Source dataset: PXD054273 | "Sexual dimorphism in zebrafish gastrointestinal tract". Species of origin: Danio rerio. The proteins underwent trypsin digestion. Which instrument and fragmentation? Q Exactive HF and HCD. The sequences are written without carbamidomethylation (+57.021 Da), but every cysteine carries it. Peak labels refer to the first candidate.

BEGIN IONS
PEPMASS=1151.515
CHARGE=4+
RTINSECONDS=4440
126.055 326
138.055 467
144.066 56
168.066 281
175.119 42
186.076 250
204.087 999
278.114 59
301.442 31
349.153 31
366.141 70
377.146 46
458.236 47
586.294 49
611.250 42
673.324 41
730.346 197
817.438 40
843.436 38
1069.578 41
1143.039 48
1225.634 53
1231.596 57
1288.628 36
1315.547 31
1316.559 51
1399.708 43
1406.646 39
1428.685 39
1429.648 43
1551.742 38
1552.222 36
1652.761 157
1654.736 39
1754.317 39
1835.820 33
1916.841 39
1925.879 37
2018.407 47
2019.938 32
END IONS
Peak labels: 175.119 [y1+ +R], 458.236 [y4+ +PAD], 586.294 [y6+ +GA], 673.324 [y7+ +S], 730.346 [y8+ +G], 843.436 [y9+ +L], 1925.879 [b18+], 138.055 [HexNAc fragment], 144.066 [HexNAc fragment], 168.066 [HexNAc-2H2O], 186.076 [HexNAc-H2O], 204.087 [HexNAc], 366.141 [HexHexNAc], 1652.761 [Y1++], 1754.317 [Y2++]
Leading candidate: SSFDTGSIVHHNIN[Glycan:HexNAc5Hex3]SSLEFWLGSGAPADR - probable, 90%
PTMs: an N-glycan of composition HexNAc5Hex3 on N14
Formula: C194H296N44O85
Matched intensity: 68%
Bonds covered: 7 of 28
From protein: chitinase (chia.1, Q7ZVF1)
Protein positions: 232-260
Organism: Danio rerio
Measured neutral mass: 4602.031 Da
Residues the ladder does not order: S1-E18, F19-W20, G24-A25, P26-D28